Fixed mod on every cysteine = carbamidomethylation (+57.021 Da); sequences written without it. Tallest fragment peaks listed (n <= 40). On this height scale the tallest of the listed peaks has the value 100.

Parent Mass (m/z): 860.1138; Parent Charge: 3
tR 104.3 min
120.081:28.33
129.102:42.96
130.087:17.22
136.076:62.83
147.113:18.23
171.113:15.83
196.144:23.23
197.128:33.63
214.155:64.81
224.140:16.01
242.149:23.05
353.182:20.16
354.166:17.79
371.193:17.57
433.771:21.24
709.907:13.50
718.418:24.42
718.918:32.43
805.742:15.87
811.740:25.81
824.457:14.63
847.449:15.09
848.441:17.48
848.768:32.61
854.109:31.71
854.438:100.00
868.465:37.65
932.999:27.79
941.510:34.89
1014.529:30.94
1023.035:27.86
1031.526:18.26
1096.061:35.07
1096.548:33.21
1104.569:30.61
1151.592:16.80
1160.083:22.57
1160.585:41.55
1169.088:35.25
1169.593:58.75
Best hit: QIEYYFSPDNLARDFFLRRK
P(correct): 0.90
Modified residues: none
Chemical formula: C120H176N32O32
Calculated mass: 2577.3128 Da
Mass error: +2.6 ppm
Intensity explained: 76%
Backbone bonds with an ion: 8 of 19
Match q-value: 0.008
Protein: La-related protein 1-like (LOC113508673, A0A7E5X2W4)
Position in protein: 467-486
Observed mass: 2577.320 Da
Order taken from the database: Q1-I2, F6-S7, P8-D9, N10-D14, F15-R19
Fragment ions: 120.08 -> F immonium | 129.10 -> y1-H2O | 130.09 -> y1-NH3 | 136.08 -> Y immonium | 147.11 -> y1 | 214.16 -> a2 | 224.14 -> b2-H2O | 242.15 -> b2 | 353.18 -> b3-H2O | 354.17 -> b3-NH3 | 371.19 -> b3 | 433.77 -> y6++ | 709.91 -> y11-NH3++ | 718.42 -> y11++ | 718.92 -> y11++ 13C | 824.46 -> y13++ | 854.11 -> prec-H2O+++ | 854.44 -> prec-NH3+++ | 933.00 -> y15-NH3++ | 941.51 -> y15++ | 1014.53 -> y16-NH3++ | 1023.04 -> y16++ | 1096.06 -> y17-NH3++ | 1104.57 -> y17++ | 1160.08 -> y18-H2O++ | 1160.59 -> y18-NH3++ | 1169.09 -> y18++ | 1169.59 -> y18++ 13C

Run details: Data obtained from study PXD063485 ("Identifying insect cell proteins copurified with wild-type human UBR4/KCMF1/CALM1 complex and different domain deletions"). Organism(s): Trichoplusia ni. Protein digestion was performed with trypsin. Fragment spectra were generated by HCD and measured on Orbitrap Exploris 480.